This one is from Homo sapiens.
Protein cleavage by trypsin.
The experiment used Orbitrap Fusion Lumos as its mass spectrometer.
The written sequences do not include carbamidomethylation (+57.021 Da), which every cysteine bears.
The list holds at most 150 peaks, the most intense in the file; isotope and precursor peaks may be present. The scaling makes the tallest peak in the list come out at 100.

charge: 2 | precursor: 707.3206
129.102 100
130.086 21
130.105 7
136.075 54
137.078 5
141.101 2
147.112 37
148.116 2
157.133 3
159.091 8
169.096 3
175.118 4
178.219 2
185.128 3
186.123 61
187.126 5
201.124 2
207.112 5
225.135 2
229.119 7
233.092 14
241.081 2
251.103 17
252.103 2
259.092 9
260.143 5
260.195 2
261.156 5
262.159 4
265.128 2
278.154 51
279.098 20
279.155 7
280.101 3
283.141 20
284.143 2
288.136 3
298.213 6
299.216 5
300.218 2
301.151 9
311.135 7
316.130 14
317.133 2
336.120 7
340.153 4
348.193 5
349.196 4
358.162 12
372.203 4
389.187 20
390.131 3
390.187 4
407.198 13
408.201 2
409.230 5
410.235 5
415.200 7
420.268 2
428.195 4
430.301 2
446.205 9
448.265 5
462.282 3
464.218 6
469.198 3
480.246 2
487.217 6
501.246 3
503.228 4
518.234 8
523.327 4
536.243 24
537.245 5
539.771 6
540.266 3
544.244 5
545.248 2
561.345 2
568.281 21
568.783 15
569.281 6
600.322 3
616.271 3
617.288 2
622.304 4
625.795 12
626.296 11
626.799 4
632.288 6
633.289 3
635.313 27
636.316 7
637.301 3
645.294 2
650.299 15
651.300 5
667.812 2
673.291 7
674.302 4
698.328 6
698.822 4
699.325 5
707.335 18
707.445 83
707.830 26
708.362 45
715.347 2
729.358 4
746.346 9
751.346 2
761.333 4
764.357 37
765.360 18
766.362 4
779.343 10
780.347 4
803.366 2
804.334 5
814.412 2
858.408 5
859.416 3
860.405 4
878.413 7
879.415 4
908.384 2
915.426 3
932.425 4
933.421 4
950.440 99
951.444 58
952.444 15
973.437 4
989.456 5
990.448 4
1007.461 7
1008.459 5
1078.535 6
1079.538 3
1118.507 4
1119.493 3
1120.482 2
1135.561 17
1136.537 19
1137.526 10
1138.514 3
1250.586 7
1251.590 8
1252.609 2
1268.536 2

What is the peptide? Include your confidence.
YDGKWEVEEMK
Estimated confidence: confident, 99%
Other candidates: none found

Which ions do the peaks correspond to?
y1 +K at 147.112, y2 +M at 278.154, y3 +E at 407.198, y4 +E at 536.243, y5 +V at 635.313, y6 +E at 764.357, y7 +W at 950.440, y8 +K at 1078.535, y8++ at 539.771, y9 +G at 1135.561, y9++ at 568.281, y10 +D at 1250.586, y10++ at 625.795, b2 +YD at 279.098, b3 +G at 336.120, b4 +K at 464.218, b5 +W at 650.299, b6 +E at 779.343, b7 +V at 878.413, b8 +E at 1007.461, y1-NH3 at 130.086, y2-H2O at 260.143, y3-H2O at 389.187, y4-H2O at 518.234, y6-H2O at 746.346, y7-H2O at 932.425, y10-NH3++ at 617.288, b4-H2O at 446.205, b5-H2O at 632.288, b6-H2O at 761.333, b7-H2O at 860.405, a2 at 251.103, a5 at 622.304, a6 at 751.346, prec-H2O++ at 698.328, int EV-CO at 201.124, int EV at 229.119, int EE at 259.092, int WE-CO at 288.136, int DGK at 301.151, int WE at 316.130, int EVE-H2O at 340.153, int EVE at 358.162, int GKW at 372.203, int WEV at 415.200, int WEVE at 544.244, immonium Y at 136.075, immonium W at 159.091, immonium Y isotope at 137.078, y1 isotope at 148.116, a2 isotope at 252.103, y2 isotope at 279.155, b2 isotope at 280.101, int WE isotope at 317.133, y3-H2O isotope at 390.187, y3 isotope at 408.201, y4 isotope at 537.245, int WEVE isotope at 545.248, y9++ isotope at 568.783, y9++ 2nd isotope at 569.281, y10++ isotope at 626.296, y10++ 2nd isotope at 626.799, b5-H2O isotope at 633.289, y5 isotope at 636.316, b5 isotope at 651.300, y6 isotope at 765.360, y6 2nd isotope at 766.362, b6 isotope at 780.347, b7 isotope at 879.415, y7-H2O isotope at 933.421, y7 isotope at 951.444, y7 2nd isotope at 952.444, b8 isotope at 1008.459, y8 isotope at 1079.538, y10 isotope at 1251.590